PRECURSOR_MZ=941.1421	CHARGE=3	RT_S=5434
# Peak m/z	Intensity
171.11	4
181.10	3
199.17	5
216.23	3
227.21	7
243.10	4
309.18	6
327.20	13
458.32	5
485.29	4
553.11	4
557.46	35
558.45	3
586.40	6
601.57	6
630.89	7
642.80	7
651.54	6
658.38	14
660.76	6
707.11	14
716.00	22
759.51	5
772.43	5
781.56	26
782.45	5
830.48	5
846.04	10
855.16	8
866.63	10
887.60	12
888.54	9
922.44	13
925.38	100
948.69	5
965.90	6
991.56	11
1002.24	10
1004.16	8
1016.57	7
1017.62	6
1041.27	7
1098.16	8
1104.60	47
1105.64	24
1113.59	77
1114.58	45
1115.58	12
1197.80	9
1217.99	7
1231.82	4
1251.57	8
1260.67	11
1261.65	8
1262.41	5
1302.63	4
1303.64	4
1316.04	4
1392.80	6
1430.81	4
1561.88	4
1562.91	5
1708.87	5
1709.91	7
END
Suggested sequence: AGTEIRFSELPTQMFPEGATPAEITK - almost certain
Mods: none; Calculated mass: 2820.4004 Da; Precursor mass error: +1.4 ppm; Matched intensity: 55%; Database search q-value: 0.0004; From protein: Protein AAR2 homolog (AAR2, Q9Y312); Location: 202-227; Observed mass: 2820.404 Da
Ions assigned: 181.10 (y3++); 658.38 (y6); 759.51 (y7); 830.48 (y8); 887.60 (y9); 1016.57 (y10); 1113.59 (y11); 557.46 (y11++); 1260.67 (y12); 630.89 (y12++); 991.56 (b9); 1104.60 (b10); 601.57 (b11++); 1302.63 (b12); 1430.81 (b13); 716.00 (b13++); 1561.88 (b14); 781.56 (b14++); 1708.87 (b15); 855.16 (b15++); 707.11 (b13-H2O++); 772.43 (b14-H2O++); 846.04 (b15-H2O++); 1105.64 (b10 isotope); 1114.58 (y11 isotope); 1261.65 (y12 isotope)

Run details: Sample origin: Homo sapiens. Cleavage enzyme: trypsin. Spectra from Orbitrap Fusion, fragmentation method HCD. MS2 resolution: low (0.5 m/z tolerance).